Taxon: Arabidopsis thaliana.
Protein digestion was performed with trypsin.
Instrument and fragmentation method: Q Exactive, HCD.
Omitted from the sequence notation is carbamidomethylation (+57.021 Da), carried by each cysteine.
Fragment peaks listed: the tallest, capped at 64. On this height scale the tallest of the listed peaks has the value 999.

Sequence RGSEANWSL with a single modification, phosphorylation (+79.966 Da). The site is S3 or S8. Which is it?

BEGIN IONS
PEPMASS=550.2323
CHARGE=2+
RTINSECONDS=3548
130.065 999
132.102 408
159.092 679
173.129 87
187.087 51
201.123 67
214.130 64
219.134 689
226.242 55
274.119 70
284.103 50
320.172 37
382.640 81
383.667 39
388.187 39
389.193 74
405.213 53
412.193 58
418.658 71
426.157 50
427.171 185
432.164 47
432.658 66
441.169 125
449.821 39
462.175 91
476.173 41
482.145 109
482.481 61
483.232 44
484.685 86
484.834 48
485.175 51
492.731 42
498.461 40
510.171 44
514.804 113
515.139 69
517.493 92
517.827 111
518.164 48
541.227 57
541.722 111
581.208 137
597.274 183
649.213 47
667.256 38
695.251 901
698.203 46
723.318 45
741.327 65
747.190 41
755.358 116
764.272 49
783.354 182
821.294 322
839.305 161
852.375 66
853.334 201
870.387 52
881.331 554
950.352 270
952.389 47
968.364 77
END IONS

ion(s): y2 at 219.134, b6 at 695.251 and b7 at 881.331 | fits: S3 | does not fit: S8. Result: site S3, RGS[+79.9663]EANWSL.

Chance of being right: 99%
Peak annotations:
mz,ion
132.10,y1
159.09,Imm-W
201.12,y2-H2O
214.13,b2
219.13,y2
274.12,int. WS
405.21,y3
412.19,b4-H3PO4
432.16,b7-H2O 2+
432.66,b7-NH3 2+
441.17,b7 2+
476.17,b8-NH3 2+
483.23,b5-H3PO4
484.69,b8 2+
510.17,b4
541.23,p-H2O 2+
541.72,p-NH3 2+
581.21,b5
597.27,b6-H3PO4
667.26,a6
695.25,b6
783.35,b7-H3PO4
853.33,a7
870.39,b8-H3PO4
881.33,b7
950.35,b8-H2O
968.36,b8